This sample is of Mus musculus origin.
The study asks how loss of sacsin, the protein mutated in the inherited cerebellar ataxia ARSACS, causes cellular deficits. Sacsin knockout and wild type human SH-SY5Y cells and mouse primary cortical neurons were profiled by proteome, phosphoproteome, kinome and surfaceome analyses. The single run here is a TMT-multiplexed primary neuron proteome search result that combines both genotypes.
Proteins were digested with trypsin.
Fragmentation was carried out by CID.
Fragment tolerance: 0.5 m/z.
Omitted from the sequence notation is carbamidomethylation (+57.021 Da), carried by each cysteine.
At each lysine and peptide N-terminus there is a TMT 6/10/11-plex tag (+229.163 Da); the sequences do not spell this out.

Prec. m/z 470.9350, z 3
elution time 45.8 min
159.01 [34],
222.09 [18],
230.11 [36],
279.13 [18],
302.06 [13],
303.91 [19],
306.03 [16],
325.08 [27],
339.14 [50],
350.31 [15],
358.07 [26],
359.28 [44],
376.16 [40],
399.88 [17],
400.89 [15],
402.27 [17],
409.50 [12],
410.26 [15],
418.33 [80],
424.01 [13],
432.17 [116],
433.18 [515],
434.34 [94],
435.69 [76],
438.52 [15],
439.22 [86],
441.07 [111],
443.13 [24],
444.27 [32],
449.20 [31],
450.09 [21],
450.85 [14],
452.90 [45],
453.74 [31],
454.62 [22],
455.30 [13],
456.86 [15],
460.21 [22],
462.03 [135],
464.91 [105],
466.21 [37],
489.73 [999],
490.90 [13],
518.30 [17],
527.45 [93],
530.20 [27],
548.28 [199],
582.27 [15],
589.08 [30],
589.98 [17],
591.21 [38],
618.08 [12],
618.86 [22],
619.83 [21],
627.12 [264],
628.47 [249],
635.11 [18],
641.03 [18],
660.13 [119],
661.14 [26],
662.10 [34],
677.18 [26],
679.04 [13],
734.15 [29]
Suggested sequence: RGYAWDGK (secure)
Modified residues: only the fixed ones
Chemical formula: C59[13C]8H101N15[15N]2O16
Calculated monoisotopic mass: 1409.7821 Da
Precursor error: +0.7 ppm
Intensity explained: 51%
Cleavages seen: 5 of 7
From protein: Gamma-aminobutyric acid receptor subunit alpha-1 (Gabra1, P62812)
Position in protein: 339-346
Taxon: Mus musculus
Observed mass: 1409.783 Da
Order taken from the database: R1-G2, Y3-A4
Ions assigned:
489.73,b6++
433.18,y2
548.28,y3
432.17,b5++
464.91,prec-H2O+++
434.34,y2 isotope
339.14,b4++
376.16,y1
159.01,immonium W
530.20,y3-H2O
677.18,b4
443.13,b2